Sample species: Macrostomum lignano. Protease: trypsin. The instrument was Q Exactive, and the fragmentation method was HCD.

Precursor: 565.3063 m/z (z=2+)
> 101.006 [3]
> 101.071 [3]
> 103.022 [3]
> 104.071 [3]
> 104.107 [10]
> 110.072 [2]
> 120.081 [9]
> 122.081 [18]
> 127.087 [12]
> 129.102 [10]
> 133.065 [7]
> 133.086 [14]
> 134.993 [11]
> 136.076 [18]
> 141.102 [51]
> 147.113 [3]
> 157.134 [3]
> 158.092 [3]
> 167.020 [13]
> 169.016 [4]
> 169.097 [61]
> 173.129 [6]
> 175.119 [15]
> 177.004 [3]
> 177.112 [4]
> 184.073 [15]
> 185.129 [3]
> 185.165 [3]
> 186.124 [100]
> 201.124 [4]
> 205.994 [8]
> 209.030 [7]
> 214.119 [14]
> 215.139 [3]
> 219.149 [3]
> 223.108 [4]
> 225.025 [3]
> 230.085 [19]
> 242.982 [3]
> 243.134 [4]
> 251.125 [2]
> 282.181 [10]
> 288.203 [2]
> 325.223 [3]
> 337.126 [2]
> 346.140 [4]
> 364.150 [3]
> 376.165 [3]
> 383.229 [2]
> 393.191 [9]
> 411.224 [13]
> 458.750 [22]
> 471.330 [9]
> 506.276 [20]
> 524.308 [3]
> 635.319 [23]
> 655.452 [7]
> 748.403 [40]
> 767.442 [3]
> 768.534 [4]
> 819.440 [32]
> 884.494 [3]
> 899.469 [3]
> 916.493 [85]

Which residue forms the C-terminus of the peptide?
Arginine, i.e. R.

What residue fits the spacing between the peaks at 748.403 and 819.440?
The step is 71.037; alanine (A) has residue mass 71.037 and matches it.

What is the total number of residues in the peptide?
10 residues long.

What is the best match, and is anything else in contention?
  NVPALEISMR	0.99

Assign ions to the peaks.
a_2	186.124
y_8	916.493
int. PA	169.097
int. PA-CO	141.102
y_6	748.403
y_7	819.440
y_5	635.319
y_8^2+	458.750
y_4	506.276
y_1	175.119
b_2	214.119
int. PALE	411.224
int. PAL	282.181
y_3	393.191
int. IS-CO	173.129
int. IS	201.124
int. LE	243.134
y_8-NH3	899.469
int. PALEI	524.308
y_1-NH3	158.092
int. AL-CO	157.134
int. LE-CO	215.139
int. AL	185.129
y_3-NH3	376.165

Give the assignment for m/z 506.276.
Ion y_4 is the peak at m/z 506.276: the last 4 residues (ISMR), charge 1+.